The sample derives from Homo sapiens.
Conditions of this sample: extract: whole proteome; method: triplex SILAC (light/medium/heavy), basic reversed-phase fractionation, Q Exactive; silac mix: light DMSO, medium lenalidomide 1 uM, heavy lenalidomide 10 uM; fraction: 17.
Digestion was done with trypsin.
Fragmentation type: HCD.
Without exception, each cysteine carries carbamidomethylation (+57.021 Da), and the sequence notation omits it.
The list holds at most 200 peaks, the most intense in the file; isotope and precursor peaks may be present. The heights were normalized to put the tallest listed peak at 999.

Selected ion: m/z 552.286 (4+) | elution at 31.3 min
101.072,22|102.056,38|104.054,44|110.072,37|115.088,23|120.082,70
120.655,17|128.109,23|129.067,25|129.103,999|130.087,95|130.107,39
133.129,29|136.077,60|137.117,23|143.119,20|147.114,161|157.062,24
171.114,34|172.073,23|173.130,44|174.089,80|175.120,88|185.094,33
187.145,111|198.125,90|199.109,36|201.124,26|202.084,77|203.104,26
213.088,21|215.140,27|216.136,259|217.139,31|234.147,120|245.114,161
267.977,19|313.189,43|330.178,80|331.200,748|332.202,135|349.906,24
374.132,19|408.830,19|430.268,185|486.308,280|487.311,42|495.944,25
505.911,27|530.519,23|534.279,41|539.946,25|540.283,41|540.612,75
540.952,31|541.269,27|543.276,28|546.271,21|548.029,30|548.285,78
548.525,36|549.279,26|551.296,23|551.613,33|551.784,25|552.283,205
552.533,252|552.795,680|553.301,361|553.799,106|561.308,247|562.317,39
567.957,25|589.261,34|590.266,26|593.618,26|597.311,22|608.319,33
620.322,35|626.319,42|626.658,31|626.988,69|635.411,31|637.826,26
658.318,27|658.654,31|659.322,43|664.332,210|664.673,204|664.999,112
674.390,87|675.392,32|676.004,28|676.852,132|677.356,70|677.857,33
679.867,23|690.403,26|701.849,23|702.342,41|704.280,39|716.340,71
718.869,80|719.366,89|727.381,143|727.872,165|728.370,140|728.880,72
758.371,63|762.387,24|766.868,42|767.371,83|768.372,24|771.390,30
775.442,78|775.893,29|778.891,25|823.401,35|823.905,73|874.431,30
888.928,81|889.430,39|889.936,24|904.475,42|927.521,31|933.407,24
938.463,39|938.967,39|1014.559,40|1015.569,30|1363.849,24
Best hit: SKNGSDDQDKKVETLMVPSK
Certainty: 0.99
Other candidates: none
Chemical formula: C91H156N26O35S
Calculated mass: 2205.0947 Da
Backbone bonds with an ion: 12 of 19
Source protein: Kinectin (KTN1, Q86UP2)
Location: 170-189
Residues whose order the peaks leave open: S1-K2, G4-D6, Q8-V12
Ion assignments:
101.072  Imm-Q
102.056  Imm-E
104.054  Imm-M
129.103  y1-H2O
130.087  y1-NH3
130.107  y1-H2O isotope
147.114  y1
198.125  b2-H2O
199.109  b2-NH3
216.136  b2
217.139  b2 isotope
234.147  y2
313.189  y3-H2O
330.178  b3
331.200  y3
332.202  y3 isotope
374.132  int NGSD
430.268  y4
539.946  y14+++
540.283  y14+++ isotope
540.612  y14+++ 2nd isotope
540.952  y14+++ 3rd isotope
548.029  prec-NH3++++
549.279  b15+++
552.283  prec++++
552.533  prec++++ isotope
561.308  y5
562.317  y5 isotope
589.261  b6
590.266  b6 isotope
626.319  y17+++
626.658  y17+++ isotope
658.318  b18+++
658.654  b18+++ isotope
664.332  y18+++
664.673  y18+++ isotope
674.390  y6
675.392  y6 isotope
704.280  b7
716.340  b13++
766.868  b14++
775.442  y7
823.401  b15++
888.928  b16++
889.430  b16++ isotope
889.936  b16++ 2nd isotope
904.475  y8
938.463  b17++
938.967  b17++ isotope